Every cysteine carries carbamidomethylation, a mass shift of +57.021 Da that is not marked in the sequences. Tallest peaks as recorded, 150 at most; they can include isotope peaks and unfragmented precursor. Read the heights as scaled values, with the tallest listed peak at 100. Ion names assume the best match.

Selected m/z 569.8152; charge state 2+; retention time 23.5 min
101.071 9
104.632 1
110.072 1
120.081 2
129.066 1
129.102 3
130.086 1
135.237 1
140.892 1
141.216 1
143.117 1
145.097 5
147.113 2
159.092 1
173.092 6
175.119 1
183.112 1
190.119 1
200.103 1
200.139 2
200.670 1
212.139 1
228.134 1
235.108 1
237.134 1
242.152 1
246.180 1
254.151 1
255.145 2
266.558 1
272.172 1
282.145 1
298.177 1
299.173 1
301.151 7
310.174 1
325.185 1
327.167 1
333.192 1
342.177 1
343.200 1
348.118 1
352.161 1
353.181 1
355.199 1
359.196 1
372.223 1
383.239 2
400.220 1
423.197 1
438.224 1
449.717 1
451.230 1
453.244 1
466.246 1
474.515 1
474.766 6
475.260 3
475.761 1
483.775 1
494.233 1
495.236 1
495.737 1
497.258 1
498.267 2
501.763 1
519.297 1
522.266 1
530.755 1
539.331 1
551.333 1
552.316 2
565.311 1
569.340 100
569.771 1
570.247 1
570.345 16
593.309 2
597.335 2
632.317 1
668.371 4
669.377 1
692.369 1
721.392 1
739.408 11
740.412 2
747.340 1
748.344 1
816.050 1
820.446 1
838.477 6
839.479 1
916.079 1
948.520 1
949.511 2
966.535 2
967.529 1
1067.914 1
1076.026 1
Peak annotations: y1 147.113, y2 246.180, y3 383.239, y4 498.267, y5 597.335, y5++ 299.173, y6 668.371, y7 739.408, y8 838.477, y9 966.535, y9++ 483.775, b2 173.092, b3 301.151, b4 400.220, y1-H2O 129.102, y1-NH3 130.086, y7-H2O 721.392, y9-H2O 948.520, y9-NH3 949.511, y9-H2O++ 474.766, y9-NH3++ 475.260, b5-H2O 453.244, b9-H2O++ 438.224, a2 145.097, a4 372.223, internal-AQ 200.103, internal-QV-CO 200.139, internal-QV 228.134, internal-HV 237.134, internal-VAA 242.152, internal-VDH 352.161, internal-AVDH 423.197, internal-VDHV 451.230, immonium Q 101.071, immonium H 110.072, y9-NH3++ iso1 475.761, y6 iso1 669.377, y7 iso1 740.412, y8 iso1 839.479
Proposed sequence: TAQVAAVDHVK
Estimated probability: 99%
Mods: none | Error: +1.4 ppm | Bonds covered: 9 of 10 | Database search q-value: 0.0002 | Precursor neutral mass: 1137.616 Da | Order taken from the database: T1-A2

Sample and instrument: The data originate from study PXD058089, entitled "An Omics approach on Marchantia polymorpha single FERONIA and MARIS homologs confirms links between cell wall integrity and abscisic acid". The biological source of the sample is Marchantia polymorpha. Recorded for this sample: run type: fraction series; material: thallus with rhizoids; pooled conditions: Tak-1, Tak-2, Mpfer-1, Mpmri-1; extract: strong cation exchange fractionation; fraction: SCX fraction 7. Digestion of the proteins employed trypsin. Spectra were acquired by HCD fragmentation; the instrument was Q Exactive Plus.